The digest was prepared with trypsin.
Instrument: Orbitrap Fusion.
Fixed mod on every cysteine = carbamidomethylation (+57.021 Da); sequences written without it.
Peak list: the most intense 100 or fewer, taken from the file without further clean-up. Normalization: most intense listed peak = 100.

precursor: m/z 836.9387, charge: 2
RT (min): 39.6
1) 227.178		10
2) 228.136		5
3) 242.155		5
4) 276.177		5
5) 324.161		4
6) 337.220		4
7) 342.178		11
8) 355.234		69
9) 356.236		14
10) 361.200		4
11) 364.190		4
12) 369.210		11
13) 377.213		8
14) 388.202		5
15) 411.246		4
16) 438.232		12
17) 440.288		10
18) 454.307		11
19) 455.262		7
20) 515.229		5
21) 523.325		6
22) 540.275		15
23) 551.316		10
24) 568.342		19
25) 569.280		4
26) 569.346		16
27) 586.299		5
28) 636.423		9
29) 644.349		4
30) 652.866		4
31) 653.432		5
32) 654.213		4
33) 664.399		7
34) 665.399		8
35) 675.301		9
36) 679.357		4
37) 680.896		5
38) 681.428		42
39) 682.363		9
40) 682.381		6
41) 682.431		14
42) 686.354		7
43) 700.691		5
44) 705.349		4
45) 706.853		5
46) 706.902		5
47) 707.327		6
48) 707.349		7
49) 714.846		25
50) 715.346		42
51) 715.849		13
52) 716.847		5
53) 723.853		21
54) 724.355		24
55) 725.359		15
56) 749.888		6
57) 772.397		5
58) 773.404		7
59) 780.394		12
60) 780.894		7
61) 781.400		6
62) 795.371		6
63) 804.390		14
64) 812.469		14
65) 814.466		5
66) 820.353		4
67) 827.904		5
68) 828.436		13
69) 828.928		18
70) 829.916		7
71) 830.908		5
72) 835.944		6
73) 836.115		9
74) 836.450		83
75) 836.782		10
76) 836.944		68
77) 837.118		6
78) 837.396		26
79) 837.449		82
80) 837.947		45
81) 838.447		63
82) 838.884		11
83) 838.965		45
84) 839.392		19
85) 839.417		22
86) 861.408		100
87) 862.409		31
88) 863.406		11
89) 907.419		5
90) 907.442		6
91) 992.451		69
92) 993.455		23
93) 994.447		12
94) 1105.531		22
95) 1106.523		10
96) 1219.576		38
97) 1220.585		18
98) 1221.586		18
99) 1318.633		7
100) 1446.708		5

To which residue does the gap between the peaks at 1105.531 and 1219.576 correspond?
Subtraction gives 114.045, which matches the residue mass of asparagine (N) (114.043).

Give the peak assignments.
377.213 = y3; 540.275 = y4; 804.390 = y6; 861.408 = y7; 992.451 = y8; 1105.531 = y9; 1219.576 = y10; 1318.633 = y11; 1446.708 = y12; 723.853 = y12 2+; 780.394 = y13 2+; 227.178 = b2; 355.234 = b3; 454.307 = b4; 568.342 = b5; 681.428 = b6; 812.469 = b7; 714.846 = y12-H2O 2+; 715.346 = y12-NH3 2+; 337.220 = b3-H2O; 551.316 = b5-NH3; 664.399 = b6-NH3; 653.432 = a6; 828.436 = prec-NH3 2+; 836.944 = prec 2+; 228.136 = int(QV); 342.178 = int(QVN); 455.262 = int(IQVN); 356.236 = b3 iso1; 682.431 = b6 iso1; 715.849 = y12-NH3 2+ iso1; 724.355 = y12 2+ iso1; 780.894 = y13 2+ iso1; 781.400 = y13 2+ iso2; 837.449 = prec 2+ iso1; 837.947 = prec 2+ iso2; 838.447 = prec 2+ iso3; 862.409 = y7 iso1; 863.406 = y7 iso2; 993.455 = y8 iso1; 1220.585 = y10 iso1; 1221.586 = y10 iso2

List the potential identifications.
IIQVNLMGTYYTTR
How sure: 99%